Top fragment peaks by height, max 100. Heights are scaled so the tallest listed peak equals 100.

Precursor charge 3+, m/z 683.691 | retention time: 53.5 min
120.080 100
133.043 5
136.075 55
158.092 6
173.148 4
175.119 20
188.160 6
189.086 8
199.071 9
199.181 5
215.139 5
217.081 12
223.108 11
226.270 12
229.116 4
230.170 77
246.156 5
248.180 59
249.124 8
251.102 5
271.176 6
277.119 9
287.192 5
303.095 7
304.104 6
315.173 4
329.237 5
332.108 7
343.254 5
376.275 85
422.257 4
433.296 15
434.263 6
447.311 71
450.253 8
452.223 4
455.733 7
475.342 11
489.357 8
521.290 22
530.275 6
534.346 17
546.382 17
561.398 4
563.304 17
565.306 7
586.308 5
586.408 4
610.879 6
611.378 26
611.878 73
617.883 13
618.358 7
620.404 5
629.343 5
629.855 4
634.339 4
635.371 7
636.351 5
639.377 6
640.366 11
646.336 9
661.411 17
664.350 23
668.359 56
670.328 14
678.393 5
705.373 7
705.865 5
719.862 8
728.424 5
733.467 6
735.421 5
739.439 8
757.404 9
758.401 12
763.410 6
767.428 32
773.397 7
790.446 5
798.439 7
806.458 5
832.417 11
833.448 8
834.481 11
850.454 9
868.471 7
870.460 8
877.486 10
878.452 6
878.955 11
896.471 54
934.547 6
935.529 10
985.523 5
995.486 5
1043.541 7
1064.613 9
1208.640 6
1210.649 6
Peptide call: (+229.16)-GYAFVEFESEDVAK(+229.16) (prob. 0.99)
Modifications: a TMT 6/10/11-plex tag on the N-terminus and a TMT 6/10/11-plex tag on K14 | Elemental formula: C89[13C]8H143N17[15N]2O29 | Monoisotopic mass: 2048.0508 Da | Bonds covered: 13 of 13 | From protein: MKI67 FHA domain-interacting nucleolar phosphoprotein (NIFK, Q9BYG3) | Position in protein: 87-100 | Observed mass: 2048.051 Da | Order taken from the database: none
Peak assignments:
376.28 y1
447.31 y2
546.38 y3
661.41 y4
790.45 y5
877.49 y6
287.19 b1
450.25 b2
521.29 b3
668.36 b4
767.43 b5
896.47 b6
1043.54 b7
878.45 b6-18
422.26 a2
640.37 a4
868.47 a6
332.11 int SED
120.08 Imm-F
136.08 Imm-Y
230.17 cleaved tag

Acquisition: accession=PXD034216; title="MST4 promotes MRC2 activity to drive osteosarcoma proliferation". The biological source of the sample is Homo sapiens. Sample conditions: strain: SaOS-2; material: osteosarcoma cells; tmt mix: MST4 overexpression and empty vector control, three replicates each. The peptides come from proteins digested with trypsin. The peptide ions were fragmented by HCD; the mass spectrometer was Orbitrap Fusion.